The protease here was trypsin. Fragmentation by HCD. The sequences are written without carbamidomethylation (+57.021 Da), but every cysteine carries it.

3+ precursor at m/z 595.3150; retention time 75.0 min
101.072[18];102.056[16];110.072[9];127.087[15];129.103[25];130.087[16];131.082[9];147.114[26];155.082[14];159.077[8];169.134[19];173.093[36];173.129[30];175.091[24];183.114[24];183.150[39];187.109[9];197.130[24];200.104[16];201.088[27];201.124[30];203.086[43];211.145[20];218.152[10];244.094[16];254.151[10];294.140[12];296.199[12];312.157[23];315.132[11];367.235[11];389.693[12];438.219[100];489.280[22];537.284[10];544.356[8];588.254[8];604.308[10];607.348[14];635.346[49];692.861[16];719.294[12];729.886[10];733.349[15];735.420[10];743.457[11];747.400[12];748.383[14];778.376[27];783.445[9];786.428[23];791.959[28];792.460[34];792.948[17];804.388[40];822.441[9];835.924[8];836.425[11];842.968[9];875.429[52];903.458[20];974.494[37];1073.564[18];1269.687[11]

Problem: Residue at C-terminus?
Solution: Lysine, symbol K.

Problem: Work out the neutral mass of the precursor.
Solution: With 1.00728 as the proton mass, (m/z − 1.00728) × 3 = 1782.923 Da.

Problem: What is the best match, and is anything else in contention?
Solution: LSAQDPVVAVAEDGREK (prob. 0.99)

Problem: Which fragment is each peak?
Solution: 147.11 is y(1) | 489.28 is y(4) | 604.31 is y(5) | 733.35 is y(6) | 804.39 is y(7) | 903.46 is y(8) | 974.49 is y(9) | 1073.56 is y(10) | 537.28 is y(10)²⁺ | 1269.69 is y(12) | 635.35 is y(12)²⁺ | 692.86 is y(13)²⁺ | 835.92 is y(16)²⁺ | 201.12 is b(2) | 129.10 is y(1)-H2O | 130.09 is y(1)-NH3 | 748.38 is y(14)-NH3²⁺ | 183.11 is b(2)-H2O | 254.15 is b(3)-H2O | 173.13 is a(2) | 296.20 is internal-PVV | 312.16 is internal-DPV | 315.13 is internal-AQD | 367.24 is internal-PVVA | 101.07 is imm(Q) | 102.06 is imm(E) | 836.43 is y(16)²⁺ 13C